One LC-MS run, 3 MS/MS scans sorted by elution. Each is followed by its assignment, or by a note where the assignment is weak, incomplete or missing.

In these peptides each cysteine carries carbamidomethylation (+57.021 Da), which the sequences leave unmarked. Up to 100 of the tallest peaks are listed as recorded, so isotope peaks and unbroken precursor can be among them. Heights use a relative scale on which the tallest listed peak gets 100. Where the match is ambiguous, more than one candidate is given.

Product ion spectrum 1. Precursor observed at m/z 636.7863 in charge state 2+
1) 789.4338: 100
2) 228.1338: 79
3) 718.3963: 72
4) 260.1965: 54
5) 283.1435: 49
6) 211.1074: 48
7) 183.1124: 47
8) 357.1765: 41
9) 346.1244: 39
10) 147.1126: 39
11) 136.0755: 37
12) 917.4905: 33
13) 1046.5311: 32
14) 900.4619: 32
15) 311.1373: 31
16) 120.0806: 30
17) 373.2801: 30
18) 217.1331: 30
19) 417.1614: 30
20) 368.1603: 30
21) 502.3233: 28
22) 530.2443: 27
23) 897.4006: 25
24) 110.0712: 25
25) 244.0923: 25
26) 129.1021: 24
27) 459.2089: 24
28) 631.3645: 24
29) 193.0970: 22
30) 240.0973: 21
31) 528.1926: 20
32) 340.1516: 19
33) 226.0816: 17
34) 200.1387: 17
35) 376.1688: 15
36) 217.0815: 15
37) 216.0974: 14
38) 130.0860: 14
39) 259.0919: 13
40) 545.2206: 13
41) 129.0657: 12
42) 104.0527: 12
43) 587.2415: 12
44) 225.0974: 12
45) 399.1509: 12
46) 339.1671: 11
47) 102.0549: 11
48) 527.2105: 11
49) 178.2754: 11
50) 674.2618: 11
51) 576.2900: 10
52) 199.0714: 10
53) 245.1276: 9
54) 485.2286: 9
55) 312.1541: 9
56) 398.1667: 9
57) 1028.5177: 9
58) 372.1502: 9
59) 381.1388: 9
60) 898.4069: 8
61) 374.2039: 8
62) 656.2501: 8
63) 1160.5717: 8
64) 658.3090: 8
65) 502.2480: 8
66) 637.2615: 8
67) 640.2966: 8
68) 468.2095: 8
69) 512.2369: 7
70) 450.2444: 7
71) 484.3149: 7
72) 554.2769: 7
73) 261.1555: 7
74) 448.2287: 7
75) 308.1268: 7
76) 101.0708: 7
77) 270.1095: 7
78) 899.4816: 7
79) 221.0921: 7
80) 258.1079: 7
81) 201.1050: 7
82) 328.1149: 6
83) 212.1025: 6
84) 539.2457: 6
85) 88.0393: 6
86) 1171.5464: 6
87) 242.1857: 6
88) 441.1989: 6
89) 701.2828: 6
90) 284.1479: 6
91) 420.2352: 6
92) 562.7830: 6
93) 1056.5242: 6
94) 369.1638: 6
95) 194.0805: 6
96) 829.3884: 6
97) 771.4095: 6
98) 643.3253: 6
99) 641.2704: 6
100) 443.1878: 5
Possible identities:
  MPFPVNHGASSE - 0.30
  anything else - 0.70
Peak identities:
ion	m/z
y6	587.24
y7	701.28
y9	897.40
b3	376.17
y2-18	217.08
b5-18	554.28
a2	201.11
imm(E)	102.05
imm(M)	104.05
imm(H)	110.07
imm(F)	120.08
y9+i	898.41

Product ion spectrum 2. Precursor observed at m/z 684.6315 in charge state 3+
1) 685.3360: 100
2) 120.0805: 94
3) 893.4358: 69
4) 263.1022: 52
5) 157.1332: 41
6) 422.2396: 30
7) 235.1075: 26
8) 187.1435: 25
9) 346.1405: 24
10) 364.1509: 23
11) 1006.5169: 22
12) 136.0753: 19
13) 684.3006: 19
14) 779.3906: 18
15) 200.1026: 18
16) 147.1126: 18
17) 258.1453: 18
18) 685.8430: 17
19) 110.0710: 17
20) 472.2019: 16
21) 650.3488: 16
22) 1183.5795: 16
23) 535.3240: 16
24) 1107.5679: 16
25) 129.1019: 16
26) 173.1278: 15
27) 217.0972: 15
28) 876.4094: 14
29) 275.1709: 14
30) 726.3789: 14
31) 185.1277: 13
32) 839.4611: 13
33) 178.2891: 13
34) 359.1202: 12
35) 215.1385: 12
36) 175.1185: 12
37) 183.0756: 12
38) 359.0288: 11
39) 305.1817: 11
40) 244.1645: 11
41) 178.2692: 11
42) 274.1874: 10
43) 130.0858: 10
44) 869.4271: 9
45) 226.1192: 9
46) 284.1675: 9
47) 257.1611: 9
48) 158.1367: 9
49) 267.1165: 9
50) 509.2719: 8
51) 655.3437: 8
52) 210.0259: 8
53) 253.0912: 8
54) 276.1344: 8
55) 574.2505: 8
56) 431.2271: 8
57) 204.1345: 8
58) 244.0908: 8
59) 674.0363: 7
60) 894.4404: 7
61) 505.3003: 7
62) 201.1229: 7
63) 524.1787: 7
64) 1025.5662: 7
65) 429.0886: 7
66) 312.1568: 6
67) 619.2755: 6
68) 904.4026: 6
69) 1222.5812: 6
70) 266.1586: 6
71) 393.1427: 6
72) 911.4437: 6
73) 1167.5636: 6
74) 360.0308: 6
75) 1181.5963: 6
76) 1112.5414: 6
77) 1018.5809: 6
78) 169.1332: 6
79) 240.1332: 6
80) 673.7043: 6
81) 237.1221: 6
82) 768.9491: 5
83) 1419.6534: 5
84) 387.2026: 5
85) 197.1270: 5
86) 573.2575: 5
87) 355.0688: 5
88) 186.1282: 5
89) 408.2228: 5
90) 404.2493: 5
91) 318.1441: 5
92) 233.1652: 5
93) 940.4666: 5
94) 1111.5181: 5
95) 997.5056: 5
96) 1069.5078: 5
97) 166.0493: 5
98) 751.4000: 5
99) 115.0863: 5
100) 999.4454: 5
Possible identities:
  MYNDPQFGTSCEITGFGK - 0.90
Protein match: Urokinase-type plasminogen activator (PLAU, P00749)
Peak identities:
ion	m/z
y1	147.11
y2	204.13
y4	408.22
y5	509.27
y7	751.40
y8	911.44
b4	524.18
y1-18	129.10
y1-17	130.09
a2	267.12
internal-YND	393.14
imm(F)	120.08
imm(Y)	136.08

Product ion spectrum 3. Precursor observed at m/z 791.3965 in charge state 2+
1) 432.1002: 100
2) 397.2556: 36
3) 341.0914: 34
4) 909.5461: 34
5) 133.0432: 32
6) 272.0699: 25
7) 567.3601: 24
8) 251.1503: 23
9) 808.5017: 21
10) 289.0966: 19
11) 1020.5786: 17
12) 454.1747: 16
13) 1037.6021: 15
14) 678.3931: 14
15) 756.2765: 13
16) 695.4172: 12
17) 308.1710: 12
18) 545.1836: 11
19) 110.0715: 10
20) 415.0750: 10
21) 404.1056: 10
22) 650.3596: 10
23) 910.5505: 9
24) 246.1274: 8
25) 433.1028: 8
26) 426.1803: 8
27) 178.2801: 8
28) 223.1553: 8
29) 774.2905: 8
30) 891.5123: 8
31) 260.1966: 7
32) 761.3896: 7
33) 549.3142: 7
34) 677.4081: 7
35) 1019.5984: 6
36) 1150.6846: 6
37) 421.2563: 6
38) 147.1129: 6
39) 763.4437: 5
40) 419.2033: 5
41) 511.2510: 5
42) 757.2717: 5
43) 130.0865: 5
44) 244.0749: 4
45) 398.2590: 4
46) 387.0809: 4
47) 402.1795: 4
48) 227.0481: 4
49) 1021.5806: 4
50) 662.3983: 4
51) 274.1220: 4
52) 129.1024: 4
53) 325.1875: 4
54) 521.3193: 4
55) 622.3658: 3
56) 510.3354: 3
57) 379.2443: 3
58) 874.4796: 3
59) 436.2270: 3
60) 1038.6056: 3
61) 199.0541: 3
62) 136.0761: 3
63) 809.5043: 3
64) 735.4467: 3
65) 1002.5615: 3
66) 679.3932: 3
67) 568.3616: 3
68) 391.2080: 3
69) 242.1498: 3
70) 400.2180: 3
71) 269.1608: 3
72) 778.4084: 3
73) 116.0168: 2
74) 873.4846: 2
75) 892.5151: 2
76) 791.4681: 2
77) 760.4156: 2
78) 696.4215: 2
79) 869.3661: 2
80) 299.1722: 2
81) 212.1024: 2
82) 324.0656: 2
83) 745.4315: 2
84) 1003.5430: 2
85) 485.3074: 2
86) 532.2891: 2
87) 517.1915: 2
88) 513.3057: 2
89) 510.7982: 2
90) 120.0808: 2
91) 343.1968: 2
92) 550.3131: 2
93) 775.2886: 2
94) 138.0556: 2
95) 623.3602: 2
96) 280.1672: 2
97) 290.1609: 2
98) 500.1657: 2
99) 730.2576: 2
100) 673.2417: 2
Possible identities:
  CQ[Ammonia-loss]CLQTLQGIHLK - 0.75
  anything else - 0.25
Peak identities:
ion	m/z
y1	147.11
y2	260.20
y3	397.26
y4	510.34
y5	567.36
y6	695.42
y7	808.50
y8	909.55
y9	1037.60
y10	1150.68
b2	272.07
b3	432.10
b4	545.18
b5	673.24
b6	774.29
y1-18	129.10
y1-17	130.09
y3-18	379.24
y6-17	678.39
y9-18	1019.60
y9-17	1020.58
y9-17^2	510.80
b3-17	415.08
b6-18	756.28
b7-18	869.37
a1	133.04
a2	244.07
a3	404.11
a4	517.19
internal-IH-28	223.16
internal-LQ	242.15
internal-CL-28	246.13
internal-IH	251.15
internal-CL	274.12
internal-LQG	299.17
internal-GIH	308.17
internal-LQT-18	325.19
internal-LQT	343.20
internal-TLQG	400.22
internal-CLQ	402.18
internal-GIHL	421.26
internal-QGIH	436.23
imm(H)	110.07
y3+i	398.26
b3+i	433.10
y5+i	568.36
y6-17+i	679.39
y6+i	696.42
b6+i	775.29
y7+i	809.50
y8+i	910.55
y9-17+i	1021.58
y9+i	1038.61

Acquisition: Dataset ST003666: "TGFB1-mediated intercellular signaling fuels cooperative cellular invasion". Organism: Homo sapiens. Conditioned media from leader and follower cultures; label-free LC-MS/MS proteomics on Orbitrap Fusion Lumos, searched against human UniProtKB/Swiss-Prot. Recorded for this sample: material: conditioned medium; strain: follower subpopulation. The digestion used trypsin. Setup: Thermo Orbitrap Fusion Lumos Tribrid, HCD.